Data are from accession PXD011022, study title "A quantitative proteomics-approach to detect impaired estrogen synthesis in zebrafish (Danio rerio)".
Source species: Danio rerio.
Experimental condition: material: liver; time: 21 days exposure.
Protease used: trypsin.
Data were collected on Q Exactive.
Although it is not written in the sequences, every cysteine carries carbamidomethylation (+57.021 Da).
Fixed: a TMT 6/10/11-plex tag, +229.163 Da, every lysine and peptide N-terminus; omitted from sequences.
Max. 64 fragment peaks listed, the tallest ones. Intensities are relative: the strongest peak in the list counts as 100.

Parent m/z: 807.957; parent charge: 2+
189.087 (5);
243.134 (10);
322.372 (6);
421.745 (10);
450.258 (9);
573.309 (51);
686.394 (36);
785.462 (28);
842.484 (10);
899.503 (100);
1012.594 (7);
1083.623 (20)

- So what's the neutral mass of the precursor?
  That works out to 1613.899 Da: (m/z − 1.00728) × 2.

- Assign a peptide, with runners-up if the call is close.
  #1 IDDLVGGLAALSEL [99%]

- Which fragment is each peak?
  899.503 b7+
573.309 b3+
686.394 b4+
785.462 b5+
1083.623 b9+
243.134 y2-H2O+
842.484 b6+
1012.594 b8+

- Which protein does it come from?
  Hemoglobin subunit alpha (hbaa1, Q90487), residues 75 to 88; the same sequence is also encoded elsewhere (other genes: 1).